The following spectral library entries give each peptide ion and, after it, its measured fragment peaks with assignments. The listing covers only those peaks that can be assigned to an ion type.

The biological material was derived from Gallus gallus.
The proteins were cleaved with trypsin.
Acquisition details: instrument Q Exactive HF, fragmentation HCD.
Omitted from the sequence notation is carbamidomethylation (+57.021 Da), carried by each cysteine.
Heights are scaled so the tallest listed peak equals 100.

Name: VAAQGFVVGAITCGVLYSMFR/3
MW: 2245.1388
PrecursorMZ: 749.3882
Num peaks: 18
120.081 100 imm F
133.043 10 imm C(cam)
136.076 74 imm Y
143.118 17 a2
158.092 8 y1-NH3
171.113 16 b2
175.119 61 y1
228.134 16 int VGA
242.150 12 b3
257.125 14 int AQG
540.261 19 y4
673.368 10 b7
703.319 26 y5
816.408 32 y6
915.484 8 y7
972.497 20 y8
1132.530 19 y9
1233.578 18 y10
Conf.: very high, 99%